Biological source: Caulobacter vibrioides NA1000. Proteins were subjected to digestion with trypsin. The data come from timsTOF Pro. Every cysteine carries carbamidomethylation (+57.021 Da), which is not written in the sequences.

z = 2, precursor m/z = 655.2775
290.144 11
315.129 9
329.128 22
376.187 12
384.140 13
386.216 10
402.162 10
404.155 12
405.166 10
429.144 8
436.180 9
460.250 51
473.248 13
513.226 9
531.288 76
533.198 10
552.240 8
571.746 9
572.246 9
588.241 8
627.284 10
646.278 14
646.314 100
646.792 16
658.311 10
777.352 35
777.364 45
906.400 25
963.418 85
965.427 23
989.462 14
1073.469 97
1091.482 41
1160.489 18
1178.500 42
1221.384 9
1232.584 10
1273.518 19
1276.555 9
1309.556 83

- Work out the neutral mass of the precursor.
  M = (m/z − 1.00728) × 2 = 1308.540 Da.

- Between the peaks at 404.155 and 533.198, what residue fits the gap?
  Gap of 129.043 observed, consistent with residue mass 129.043 for glutamate (E).

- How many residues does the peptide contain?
  Residues: 12.

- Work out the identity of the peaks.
  290.144 y2 | 315.129 int. QGE | 329.128 b3-H2O | 402.162 int. SQGE | 404.155 b4 | 460.250 y4 | 531.288 y5 | 533.198 b5 | 646.278 precursor-H2O 2+ | 646.314 y6 | 777.352 y7 | 906.400 y8 | 963.418 y9 | 1073.469 y10-H2O | 1091.482 y10 | 1160.489 y11-H2O | 1178.500 y11

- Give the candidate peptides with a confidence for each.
  MSQGEMDAGLDR
Confidence: 0.99

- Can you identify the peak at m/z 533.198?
  m/z: 533.198 | Ion: b5 | Description: the first 5 residues (MSQGE), charge 1+

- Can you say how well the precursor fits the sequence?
  The calculated m/z comes out at 655.2792, for an error of -2.6 ppm.

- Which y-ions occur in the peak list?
  y2, y4, y5, y6, y7, y8, y9, y10 and y11.